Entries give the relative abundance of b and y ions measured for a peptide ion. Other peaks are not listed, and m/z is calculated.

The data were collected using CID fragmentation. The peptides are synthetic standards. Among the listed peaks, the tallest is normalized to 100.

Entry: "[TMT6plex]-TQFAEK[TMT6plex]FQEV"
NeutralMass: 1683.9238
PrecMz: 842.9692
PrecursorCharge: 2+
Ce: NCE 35
moz: [331.218, 459.276, 582.345, 606.345, 655.879, 677.382, 719.908, 784.430, 806.425, 879.514, 1008.556, 1079.593, 1163.682, 1226.662, 1310.751, 1354.720]
ab: [5, 8, 16, 9, 16, 8, 61, 100, 16, 17, 10, 12, 3, 11, 2, 6]
ann: ["b1", "b2", "b6++", "b3", "b7++", "b4", "b8++", "b9++", "b5", "y5", "y6", "y7", "b6", "y8", "b7", "y9"]

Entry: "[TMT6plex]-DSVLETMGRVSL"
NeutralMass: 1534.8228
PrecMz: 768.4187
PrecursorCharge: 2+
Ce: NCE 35
moz: [345.197, 432.229, 446.731, 474.303, 503.273, 531.298, 596.324, 609.821, 644.382, 659.355, 662.365, 702.871, 763.413, 773.424, 874.472, 892.456, 1005.512, 1062.534, 1104.608, 1191.640, 1218.635]
ab: [31, 10, 2, 2, 8, 24, 10, 45, 27, 14, 10, 100, 4, 9, 16, 13, 29, 6, 6, 23, 1]
ann: ["b1", "b2", "y8++", "y4", "y9++", "b3", "y11++", "b9++", "b4", "b10++", "y6", "b11++", "y7", "b5", "b6", "y8", "b7", "b8", "y10", "y11", "b9"]

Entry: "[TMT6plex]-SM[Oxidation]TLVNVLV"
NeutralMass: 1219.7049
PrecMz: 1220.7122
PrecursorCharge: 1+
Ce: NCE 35
moz: [464.238, 565.285, 678.369, 777.438, 891.481, 990.549, 1103.633]
ab: [2, 4, 17, 35, 37, 100, 87]
ann: ["b2", "b3", "b4", "b5", "b6", "b7", "b8"]

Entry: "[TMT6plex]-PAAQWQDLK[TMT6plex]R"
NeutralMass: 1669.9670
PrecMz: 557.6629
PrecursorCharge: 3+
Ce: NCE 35
moz: [175.119, 266.692, 323.234, 327.223, 380.748, 398.260, 444.777, 469.297, 532.377, 537.817, 597.356, 601.846, 637.364, 645.461, 672.883, 748.935, 760.488, 783.435, 888.546, 911.494, 1026.521, 1074.626]
ab: [20, 3, 100, 3, 9, 17, 40, 37, 9, 23, 63, 11, 26, 17, 29, 91, 31, 14, 6, 6, 51, 6]
ann: ["y1", "y2++", "y3++", "b1", "y4++", "b2", "y5++", "b3", "y2", "y6++", "b4", "y7++", "y8++", "y3", "y9++", "b9++", "y4", "b5", "y5", "b6", "b7", "y6"]

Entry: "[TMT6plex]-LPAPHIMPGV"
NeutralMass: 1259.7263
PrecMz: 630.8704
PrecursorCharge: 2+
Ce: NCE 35
moz: [272.160, 343.254, 373.232, 403.201, 429.774, 495.294, 511.344, 516.285, 543.820, 572.331, 608.397, 745.456, 750.397, 858.540, 918.487, 989.580]
ab: [46, 6, 43, 21, 100, 63, 7, 4, 5, 24, 10, 10, 3, 30, 7, 83]
ann: ["y3", "b1", "b5++", "y4", "b6++", "b7++", "b3", "y5", "b8++", "b9++", "b4", "b5", "y7", "b6", "y9", "b7"]

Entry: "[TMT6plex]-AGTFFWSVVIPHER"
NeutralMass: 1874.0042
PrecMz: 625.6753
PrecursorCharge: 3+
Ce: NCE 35
moz: [221.114, 269.640, 304.162, 326.182, 375.716, 425.251, 441.220, 459.276, 468.767, 538.273, 561.806, 606.345, 651.357, 750.426, 753.413, 786.432, 849.494, 850.954, 936.526, 939.493, 1026.525, 1122.605, 1125.593, 1224.661, 1337.745]
ab: [1, 8, 2, 4, 3, 4, 3, 1, 5, 100, 7, 11, 44, 52, 30, 2, 10, 8, 12, 7, 6, 1, 7, 5, 2]
ann: ["y3++", "y4++", "y2", "y5++", "y6++", "y7++", "y3", "b3", "y8++", "y4", "y9++", "b4", "y5", "y6", "b5", "b12++", "y7", "b13++", "y8", "b6", "b7", "y9", "b8", "b9", "b10"]

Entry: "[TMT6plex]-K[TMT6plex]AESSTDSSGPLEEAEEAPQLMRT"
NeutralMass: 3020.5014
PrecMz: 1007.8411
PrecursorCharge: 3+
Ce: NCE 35
moz: [329.736, 394.258, 407.207, 408.723, 437.774, 481.290, 520.291, 531.813, 587.428, 589.327, 632.843, 648.350, 658.465, 676.359, 702.327, 704.870, 745.403, 753.396, 758.869, 787.508, 807.396, 809.938, 816.440, 835.906, 874.540, 879.422, 938.981, 945.482, 961.572, 974.499, 980.452, 1039.021, 1062.620, 1074.525, 1103.542, 1139.060, 1145.562, 1177.646, 1187.587, 1218.048, 1251.616, 1264.678, 1274.604, 1308.158, 1351.711, 1373.678, 1403.647, 1408.732, 1516.731, 1613.784, 1618.869, 1670.805, 1747.911, 1757.837, 1844.870]
ab: [1, 4, 4, 1, 2, 3, 5, 3, 5, 56, 11, 2, 5, 12, 1, 27, 91, 15, 1, 8, 5, 27, 47, 2, 67, 1, 43, 33, 10, 40, 6, 41, 3, 28, 78, 100, 35, 26, 1, 1, 8, 9, 34, 9, 12, 9, 17, 17, 2, 7, 3, 5, 2, 2, 11]
ann: ["b2++", "b3++", "y3", "y7++", "b4++", "b5++", "y4", "b6++", "b1", "b7++", "b8++", "y5", "b2", "b9++", "y12++", "b10++", "y6", "b11++", "y13++", "b3", "y14++", "b12++", "y7", "y15++", "b4", "y16++", "b14++", "y8", "b5", "b15++", "y18++", "b16++", "b6", "y9", "b17++", "b18++", "y10", "b7", "b19++", "y23++", "b20++", "b8", "y11", "b21++", "b9", "b22++", "y12", "b10", "y13", "y14", "b12", "y15", "b13", "y16", "y17"]